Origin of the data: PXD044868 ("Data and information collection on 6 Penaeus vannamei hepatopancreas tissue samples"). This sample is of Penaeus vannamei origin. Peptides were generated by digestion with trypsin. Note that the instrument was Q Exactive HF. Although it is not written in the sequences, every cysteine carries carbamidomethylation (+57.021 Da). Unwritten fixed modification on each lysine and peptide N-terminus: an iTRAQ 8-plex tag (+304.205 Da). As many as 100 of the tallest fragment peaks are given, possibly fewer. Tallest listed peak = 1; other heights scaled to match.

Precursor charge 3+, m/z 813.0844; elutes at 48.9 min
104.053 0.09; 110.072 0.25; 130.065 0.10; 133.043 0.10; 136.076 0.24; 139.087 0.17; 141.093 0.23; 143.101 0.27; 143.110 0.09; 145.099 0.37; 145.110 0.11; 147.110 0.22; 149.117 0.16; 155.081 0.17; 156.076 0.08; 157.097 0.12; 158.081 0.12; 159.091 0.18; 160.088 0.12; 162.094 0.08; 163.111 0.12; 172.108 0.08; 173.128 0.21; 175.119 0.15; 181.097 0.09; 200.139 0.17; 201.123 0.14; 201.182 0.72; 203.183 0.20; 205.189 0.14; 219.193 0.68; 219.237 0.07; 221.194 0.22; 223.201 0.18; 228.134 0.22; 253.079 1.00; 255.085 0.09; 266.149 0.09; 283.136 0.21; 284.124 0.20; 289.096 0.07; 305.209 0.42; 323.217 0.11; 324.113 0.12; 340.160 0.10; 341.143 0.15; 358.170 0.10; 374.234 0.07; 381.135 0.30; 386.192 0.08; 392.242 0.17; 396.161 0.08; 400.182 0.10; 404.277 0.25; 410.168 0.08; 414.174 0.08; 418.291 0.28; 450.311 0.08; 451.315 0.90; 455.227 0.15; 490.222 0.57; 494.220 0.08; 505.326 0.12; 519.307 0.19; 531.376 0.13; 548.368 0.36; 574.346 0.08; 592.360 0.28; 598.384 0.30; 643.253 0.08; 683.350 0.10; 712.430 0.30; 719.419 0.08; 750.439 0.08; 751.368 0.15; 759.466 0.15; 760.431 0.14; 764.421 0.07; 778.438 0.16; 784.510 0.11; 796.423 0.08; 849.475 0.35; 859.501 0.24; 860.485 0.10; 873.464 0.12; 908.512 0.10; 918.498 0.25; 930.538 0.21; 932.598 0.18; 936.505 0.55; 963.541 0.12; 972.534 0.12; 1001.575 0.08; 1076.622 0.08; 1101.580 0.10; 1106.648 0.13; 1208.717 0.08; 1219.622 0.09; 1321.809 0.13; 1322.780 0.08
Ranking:
#1 SLSWASPGEGCAAFNFK (confidence 99%)
Mods: only the fixed ones
Molecular formula: C96[13C]14H165N27[15N]2O31S
Bonds covered: 13 of 16
Neutral mass: 2436.231 Da
Order not fixed by the main ion series: P7-E9, G10-C11
Peak identities: 451.315 y1, 598.384 y2, 712.430 y3, 859.501 y4, 930.538 y5, 1001.575 y6, 751.368 y11++, 392.242 b1, 505.326 b2, 592.360 b3, 778.438 b4, 849.475 b5, 936.505 b6, 1219.622 b9, 574.346 b3-H2O, 760.431 b4-H2O, 918.498 b6-H2O, 750.439 a4, 908.512 a6, 284.124 internal PGE, 289.096 internal GCA, 341.143 internal PGEG, 133.043 Imm-C(cam), 159.091 Imm-W